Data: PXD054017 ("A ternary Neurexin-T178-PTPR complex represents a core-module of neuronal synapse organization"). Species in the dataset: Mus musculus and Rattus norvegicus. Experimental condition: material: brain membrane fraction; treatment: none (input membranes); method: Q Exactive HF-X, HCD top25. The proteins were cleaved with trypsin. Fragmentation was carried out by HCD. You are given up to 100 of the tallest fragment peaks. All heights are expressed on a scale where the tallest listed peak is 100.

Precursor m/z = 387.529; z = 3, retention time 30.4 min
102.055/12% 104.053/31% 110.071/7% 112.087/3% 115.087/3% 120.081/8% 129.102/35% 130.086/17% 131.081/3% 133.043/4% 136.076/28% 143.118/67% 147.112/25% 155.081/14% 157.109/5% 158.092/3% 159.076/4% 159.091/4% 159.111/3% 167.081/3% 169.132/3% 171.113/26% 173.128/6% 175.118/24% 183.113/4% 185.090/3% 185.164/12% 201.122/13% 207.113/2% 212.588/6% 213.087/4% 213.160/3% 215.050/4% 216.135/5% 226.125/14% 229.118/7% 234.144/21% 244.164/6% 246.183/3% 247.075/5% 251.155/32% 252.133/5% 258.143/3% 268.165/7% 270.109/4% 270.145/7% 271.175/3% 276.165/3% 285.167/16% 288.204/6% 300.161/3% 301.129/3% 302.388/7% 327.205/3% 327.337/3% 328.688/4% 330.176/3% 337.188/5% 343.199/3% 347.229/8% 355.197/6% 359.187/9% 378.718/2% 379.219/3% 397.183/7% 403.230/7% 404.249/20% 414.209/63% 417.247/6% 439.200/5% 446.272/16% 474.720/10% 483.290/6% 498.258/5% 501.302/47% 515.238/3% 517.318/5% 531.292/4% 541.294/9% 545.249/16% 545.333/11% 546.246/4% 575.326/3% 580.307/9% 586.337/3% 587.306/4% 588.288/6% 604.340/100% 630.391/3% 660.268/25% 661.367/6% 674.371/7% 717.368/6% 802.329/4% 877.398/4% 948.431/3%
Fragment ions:
147.112,y1 +K
234.144,y2 +S
347.229,y3 +L
404.249,y4 +G
501.302,y5 +P
251.155,y5++
285.167,b2 +RQ
414.209,b3 +E
545.249,b4 +M
129.102,y1-H2O
130.086,y1-NH3
216.135,y2-H2O
483.290,y5-H2O
397.183,b3-NH3
258.143,GLS internal
268.165,PGL internal
270.109,DPG internal
355.197,PGLS internal
102.055,Imm-E
104.053,Imm-M
112.087,Imm-R-NH3
546.246,b4 13C
Best match: RQEMDPGLSK
Conf.: 99%
Mods: none | Formula: C47H81N15O17S | Monoisotopic mass: 1159.5656 Da | Intensity explained: 38% | Backbone bonds with an ion: 8 of 9